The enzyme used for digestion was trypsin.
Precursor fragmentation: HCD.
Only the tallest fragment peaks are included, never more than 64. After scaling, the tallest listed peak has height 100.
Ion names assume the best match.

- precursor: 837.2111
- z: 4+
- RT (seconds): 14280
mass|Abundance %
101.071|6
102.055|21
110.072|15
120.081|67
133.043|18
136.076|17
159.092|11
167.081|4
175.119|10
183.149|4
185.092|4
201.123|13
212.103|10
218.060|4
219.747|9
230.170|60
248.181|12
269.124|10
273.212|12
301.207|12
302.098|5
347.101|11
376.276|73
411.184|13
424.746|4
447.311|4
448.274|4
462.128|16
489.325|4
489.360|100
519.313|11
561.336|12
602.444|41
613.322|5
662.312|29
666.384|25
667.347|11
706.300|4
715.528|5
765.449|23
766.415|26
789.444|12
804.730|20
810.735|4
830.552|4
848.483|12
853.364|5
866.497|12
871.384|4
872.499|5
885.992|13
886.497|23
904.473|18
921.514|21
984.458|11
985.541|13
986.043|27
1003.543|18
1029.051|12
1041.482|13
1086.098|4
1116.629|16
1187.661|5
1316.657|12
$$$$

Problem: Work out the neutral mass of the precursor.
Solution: 3344.815 Da, obtained as 4 × (m/z − 1.00728).

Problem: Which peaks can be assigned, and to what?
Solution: 101.071 [imm(Q)], 102.055 [imm(E)], 120.081 [imm(F)], 133.043 [imm(C(cam))], 201.123 [internal-VT], 218.060 [internal-C[Carbamidomethyl]G], 230.170 [cleaved tag], 273.212 [a1+], 301.207 [b1+], 302.098 [internal-ADD], 347.101 [internal-C[Carbamidomethyl]GE], 376.276 [y1+], 448.274 [b2+], 462.128 [internal-C[Carbamidomethyl]GED], 489.360 [y2+], 519.313 [b3+], 602.444 [y3+], 666.384 [b4+], 715.528 [y4+], 765.449 [b5+], 830.552 [y5+], 848.483 [b6-H2O+], 866.497 [b6+], 885.992 [b12++], 886.497 [b12++ iso1], 921.514 [b13++], 985.541 [b14++], 986.043 [b14++ iso1], 1029.051 [b15++]

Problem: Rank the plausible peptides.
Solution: [TMT6plex]-AFAFVTFADDK[TMT6plex]VAQSLC[Carbamidomethyl]GEDLIIK[TMT6plex] - confident

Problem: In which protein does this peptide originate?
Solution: TAR DNA-binding protein 43 (Tardbp, Q921F2), residues 228 to 251.

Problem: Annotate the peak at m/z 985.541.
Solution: The signal at m/z 985.541 is annotated b14++: the first 14 residues (AFAFVTFADDKVAQ), charge 2+.

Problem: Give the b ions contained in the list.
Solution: b1, b2, b3, b4, b5, b6, b12, b13, b14 and b15.

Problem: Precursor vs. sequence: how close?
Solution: Error in ppm: -4.4 (calculated m/z 837.2147).